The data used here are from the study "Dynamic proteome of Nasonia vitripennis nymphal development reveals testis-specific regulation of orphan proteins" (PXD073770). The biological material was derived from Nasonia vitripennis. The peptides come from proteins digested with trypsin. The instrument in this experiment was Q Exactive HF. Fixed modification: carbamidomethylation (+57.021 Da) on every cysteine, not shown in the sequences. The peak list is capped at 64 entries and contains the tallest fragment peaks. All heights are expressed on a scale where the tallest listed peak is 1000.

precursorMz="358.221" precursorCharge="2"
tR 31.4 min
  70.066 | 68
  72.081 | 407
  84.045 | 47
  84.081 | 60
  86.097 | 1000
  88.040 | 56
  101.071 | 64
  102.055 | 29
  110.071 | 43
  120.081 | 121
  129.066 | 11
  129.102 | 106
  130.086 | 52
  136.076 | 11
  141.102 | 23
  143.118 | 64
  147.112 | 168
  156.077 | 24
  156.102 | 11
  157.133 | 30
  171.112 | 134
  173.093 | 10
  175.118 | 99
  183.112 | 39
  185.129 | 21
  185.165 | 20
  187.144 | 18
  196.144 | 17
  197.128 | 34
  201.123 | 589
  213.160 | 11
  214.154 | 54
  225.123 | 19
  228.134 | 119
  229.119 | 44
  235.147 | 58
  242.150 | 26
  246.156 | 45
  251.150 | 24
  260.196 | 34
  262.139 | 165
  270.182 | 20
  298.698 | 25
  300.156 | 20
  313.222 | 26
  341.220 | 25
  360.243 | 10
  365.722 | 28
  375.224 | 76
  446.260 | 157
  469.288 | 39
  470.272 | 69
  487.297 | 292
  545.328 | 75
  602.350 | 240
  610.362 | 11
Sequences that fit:
* LGVAIDK - 99%
Modified residues: none; Molecular formula: C32H58N8O10; Monoisotopic mass: 714.4276 Da; Share of listed intensity explained: 72%; Cleavages seen: 6 of 6; Protein: Malate dehydrogenase (100119291, A0A7M7G6L7); Residues: 171-177; Organism: Nasonia vitripennis
Matched peaks: Imm-V = 72.081; Imm-K-NH3 = 84.081; Imm-L/I = 86.097; Imm-D = 88.040; y1-H2O = 129.102; y1-NH3 = 130.086; a2 = 143.118; y1 = 147.112; int. AI-CO = 157.133; b2 = 171.112; int. AI = 185.129; int. ID-CO = 201.123; int. GVA = 228.134; int. ID = 229.119; y2 = 262.139; b3 = 270.182; int. AID = 300.156; a4 = 313.222; b4 = 341.220; y3 = 375.224; y4 = 446.260; y5 = 545.328; y6 = 602.350